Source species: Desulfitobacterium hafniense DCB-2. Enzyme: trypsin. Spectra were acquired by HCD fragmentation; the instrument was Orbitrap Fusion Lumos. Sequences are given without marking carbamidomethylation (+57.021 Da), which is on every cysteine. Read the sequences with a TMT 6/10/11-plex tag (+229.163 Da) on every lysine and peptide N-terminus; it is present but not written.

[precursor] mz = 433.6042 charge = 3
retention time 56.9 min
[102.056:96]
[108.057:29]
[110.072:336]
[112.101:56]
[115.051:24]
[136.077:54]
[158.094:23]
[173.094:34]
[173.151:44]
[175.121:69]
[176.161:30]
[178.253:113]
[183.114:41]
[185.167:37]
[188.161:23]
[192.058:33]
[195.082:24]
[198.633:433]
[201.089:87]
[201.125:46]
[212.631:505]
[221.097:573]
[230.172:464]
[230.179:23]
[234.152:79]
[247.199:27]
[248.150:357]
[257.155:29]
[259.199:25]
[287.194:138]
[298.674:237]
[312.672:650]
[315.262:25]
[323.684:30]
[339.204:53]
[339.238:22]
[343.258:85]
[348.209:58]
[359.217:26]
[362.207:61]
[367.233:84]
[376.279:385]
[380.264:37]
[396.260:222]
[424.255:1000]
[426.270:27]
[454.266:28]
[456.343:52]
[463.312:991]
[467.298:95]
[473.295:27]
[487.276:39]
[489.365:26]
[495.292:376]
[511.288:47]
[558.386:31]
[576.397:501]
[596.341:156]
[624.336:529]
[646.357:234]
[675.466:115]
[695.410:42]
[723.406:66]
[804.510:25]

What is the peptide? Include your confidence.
{"GHAEVLSK": 0.99}

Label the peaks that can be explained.
376.28 is y1, 463.31 is y2, 576.40 is y3, 675.47 is y4, 804.51 is y5, 287.19 is b1, 424.26 is b2, 212.63 is b2++, 495.29 is b3, 248.15 is b3++, 624.34 is b4, 312.67 is b4++, 723.41 is b5, 362.21 is b5++, 558.39 is y3-H2O, 259.20 is a1, 396.26 is a2, 467.30 is a3, 596.34 is a4, 695.41 is a5, 173.09 is AE-CO internal, 183.11 is LS-H2O internal, 201.09 is AE internal, 201.13 is LS internal, 102.06 is imm E, 110.07 is imm H, 230.17 is tag ion